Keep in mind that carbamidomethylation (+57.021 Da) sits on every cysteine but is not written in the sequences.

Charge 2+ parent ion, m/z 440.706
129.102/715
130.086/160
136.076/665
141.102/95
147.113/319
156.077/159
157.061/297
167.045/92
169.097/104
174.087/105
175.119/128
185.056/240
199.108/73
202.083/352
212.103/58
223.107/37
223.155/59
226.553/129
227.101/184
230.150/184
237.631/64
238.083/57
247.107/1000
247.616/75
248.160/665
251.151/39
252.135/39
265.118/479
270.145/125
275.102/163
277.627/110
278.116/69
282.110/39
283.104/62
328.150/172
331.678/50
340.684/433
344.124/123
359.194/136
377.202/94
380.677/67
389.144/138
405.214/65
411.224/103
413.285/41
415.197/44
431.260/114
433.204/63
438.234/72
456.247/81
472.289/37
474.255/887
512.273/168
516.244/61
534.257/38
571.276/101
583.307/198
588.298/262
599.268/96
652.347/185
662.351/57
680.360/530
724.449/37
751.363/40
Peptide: EYNPETK [high, 99%]
Modified residues: none | Chemical formula: C38H57N9O15 | Share of listed intensity explained: 46% | Cleavages seen: 6 of 6 | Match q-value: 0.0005 | Protein's organism: Fervidobacterium pennivorans | Stretches of unproven order: none
Marked peaks: 129.102: y1-H2O; 130.086: y1-NH3; 136.076: Y immonium; 147.113: y1; 230.150: y2-H2O; 237.631: y4++; 248.160: y2; 265.118: a2; 275.102: b2-H2O; 328.150: internal PET; 359.194: y3-H2O; 377.202: y3; 389.144: b3-H2O; 456.247: y4-H2O; 474.255: y4; 571.276: y5-NH3; 588.298: y5; 751.363: y6

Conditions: Taxon: Fervidobacterium pennivorans DSM 9078. Conditions of this sample: strain: DSM 9078; genome: CP003260. Proteins were cut into peptides with trypsin. Acquisition instrument: Orbitrap Exploris 480.